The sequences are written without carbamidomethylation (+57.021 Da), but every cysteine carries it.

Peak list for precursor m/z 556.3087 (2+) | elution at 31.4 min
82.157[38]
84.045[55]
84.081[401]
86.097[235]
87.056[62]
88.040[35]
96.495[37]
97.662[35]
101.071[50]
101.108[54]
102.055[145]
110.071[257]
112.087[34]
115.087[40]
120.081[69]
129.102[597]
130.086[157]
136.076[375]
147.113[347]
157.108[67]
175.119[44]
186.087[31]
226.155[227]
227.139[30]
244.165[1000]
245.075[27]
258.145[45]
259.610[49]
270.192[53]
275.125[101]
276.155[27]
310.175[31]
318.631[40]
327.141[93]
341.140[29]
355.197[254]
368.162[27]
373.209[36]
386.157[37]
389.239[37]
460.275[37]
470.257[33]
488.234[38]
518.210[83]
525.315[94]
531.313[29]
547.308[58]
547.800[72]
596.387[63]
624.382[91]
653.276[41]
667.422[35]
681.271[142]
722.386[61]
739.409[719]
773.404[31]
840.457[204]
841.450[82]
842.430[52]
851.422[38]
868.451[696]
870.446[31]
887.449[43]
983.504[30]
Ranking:
* RLPSAVN[Deamidated]Q[Deamidated]PK (99%)
Modifications: deamidation on N7 and deamidation on Q8
Molecular formula: C48H82N14O16
Monoisotopic mass: 1110.6033 Da
Precursor mass error: -0.4 ppm
Share of listed intensity explained: 70%
Cleavages seen: 6 of 9
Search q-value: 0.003
Residues whose order the peaks leave open: R1-L2, P3-A5
Ions assigned: imm K-NH3 at 84.081, imm L/I at 86.097, imm K at 101.108, imm R-NH3 at 112.087, y1-H2O at 129.102, y1-NH3 at 130.086, y1 at 147.113, y2-H2O at 226.155, y2-NH3 at 227.139, y2 at 244.165, internal N[Deamidated]Q[Deamidated] at 245.075, internal SAV at 258.145, b2 at 270.192, y3-H2O at 355.197, y3 at 373.209, y4 at 488.234, b5 at 525.315, precursor-H2O++ at 547.308, precursor-NH3++ at 547.800, a6 at 596.387, b6 at 624.382, b7-NH3 at 722.386, b7 at 739.409, a8 at 840.457, y8 at 842.430, b8-NH3 at 851.422, b8 at 868.451

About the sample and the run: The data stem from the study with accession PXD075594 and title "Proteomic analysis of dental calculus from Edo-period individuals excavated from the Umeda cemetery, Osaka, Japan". Palaeoproteomic analysis of dental calculus from premodern commoners buried in an urban cemetery, used to identify dietary proteins and assess the accessibility of food items. Calculus from each individual was extracted separately, and EDTA and pellet fractions were analysed by LC-MS/MS alongside bone collagen stable isotope analysis. Sample conditions: organism: Homo sapiens; material: dental calculus (archaeological). Digestion: trypsin. MS instrument: Q Exactive Plus | fragmentation: HCD.